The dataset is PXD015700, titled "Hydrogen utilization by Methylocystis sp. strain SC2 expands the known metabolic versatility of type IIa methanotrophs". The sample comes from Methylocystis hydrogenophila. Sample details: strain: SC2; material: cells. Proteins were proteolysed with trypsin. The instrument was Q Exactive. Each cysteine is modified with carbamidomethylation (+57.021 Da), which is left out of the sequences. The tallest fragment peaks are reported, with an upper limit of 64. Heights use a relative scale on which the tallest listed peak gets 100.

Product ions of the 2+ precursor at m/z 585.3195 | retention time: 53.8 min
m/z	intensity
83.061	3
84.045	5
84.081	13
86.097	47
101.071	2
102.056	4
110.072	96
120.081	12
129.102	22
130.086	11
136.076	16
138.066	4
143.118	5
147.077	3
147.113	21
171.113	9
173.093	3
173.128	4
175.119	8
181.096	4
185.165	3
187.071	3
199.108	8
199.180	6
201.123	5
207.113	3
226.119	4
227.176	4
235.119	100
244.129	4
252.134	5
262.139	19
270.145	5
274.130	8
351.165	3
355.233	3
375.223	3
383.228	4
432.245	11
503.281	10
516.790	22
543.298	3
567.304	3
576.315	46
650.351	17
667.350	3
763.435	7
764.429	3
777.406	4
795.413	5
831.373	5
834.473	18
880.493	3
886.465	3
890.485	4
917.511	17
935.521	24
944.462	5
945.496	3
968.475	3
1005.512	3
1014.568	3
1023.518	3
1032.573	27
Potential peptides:
1) HPTAIFAGLDK - 99%
Mods: none; Chemical formula: C54H84N14O15; Explained intensity: 84%; Bond coverage: 10 of 10; Measured neutral mass: 1168.624 Da; Order taken from the database: none
Peaks accounted for: 84.081 imm. K-NH3, 86.097 imm. L/I, 110.072 imm. H, 120.081 imm. F, 129.102 y1-H2O, 130.086 y1-NH3, 143.118 int GL-CO, 147.113 y1, 171.113 int GL, 173.093 int TA, 181.096 int PT-H2O, 199.108 int PT, 235.119 b2, 244.129 y2-H2O, 252.134 int PTA-H2O, 262.139 y2, 270.145 int PTA, 375.223 y3, 383.228 int PTAI, 432.245 y4, 503.281 y5, 516.790 y10(2+), 576.315 precursor-H2O(2+), 650.351 y6, 667.350 b6, 763.435 y7, 777.406 b8-H2O, 795.413 b8, 834.473 y8, 890.485 b9-H2O, 917.511 y9-H2O, 935.521 y9, 1005.512 b10-H2O, 1014.568 y10-H2O, 1023.518 b10, 1032.573 y10